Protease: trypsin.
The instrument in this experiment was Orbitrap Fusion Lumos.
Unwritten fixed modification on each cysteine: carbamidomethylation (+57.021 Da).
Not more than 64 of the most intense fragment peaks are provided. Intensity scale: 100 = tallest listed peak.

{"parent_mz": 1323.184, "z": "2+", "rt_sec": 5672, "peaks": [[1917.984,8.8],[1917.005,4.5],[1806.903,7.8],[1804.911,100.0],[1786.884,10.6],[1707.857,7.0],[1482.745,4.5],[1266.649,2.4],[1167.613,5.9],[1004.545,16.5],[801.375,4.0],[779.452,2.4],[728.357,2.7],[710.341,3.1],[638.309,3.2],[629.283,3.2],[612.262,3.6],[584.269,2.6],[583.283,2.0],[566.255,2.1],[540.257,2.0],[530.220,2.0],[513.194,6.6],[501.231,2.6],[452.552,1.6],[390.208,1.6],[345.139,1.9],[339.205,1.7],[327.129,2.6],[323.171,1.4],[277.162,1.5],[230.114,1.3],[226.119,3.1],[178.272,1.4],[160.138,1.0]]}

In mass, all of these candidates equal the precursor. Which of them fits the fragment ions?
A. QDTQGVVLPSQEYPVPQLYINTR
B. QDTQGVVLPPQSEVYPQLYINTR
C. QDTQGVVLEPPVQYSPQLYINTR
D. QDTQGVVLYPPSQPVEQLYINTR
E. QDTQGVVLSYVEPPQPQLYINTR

Choice B (QDTQGVVLPPQSEVYPQLYINTR). Count the b and y ions that match: 10 for A, 12 for B, 9 for C, 8 for D and 9 for E.

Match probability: 99%
Fragment assignments: 1804.911 (y15); 1004.545 (y8); 1786.884 (y15-H2O); 1917.984 (y16); 1707.857 (y14); 513.194 (b5-NH3); 1167.613 (y9); 1482.745 (y12); 612.262 (b6-NH3); 629.283 (b6); 638.309 (PPQSEV internal); 226.119 (PQ internal); 710.341 (b7-H2O); 728.357 (b7); 327.129 (b3-H2O); 779.452 (y6); 530.220 (b5); 345.139 (b3); 390.208 (y3); 323.171 (PPQ internal); 230.114 (TQ internal)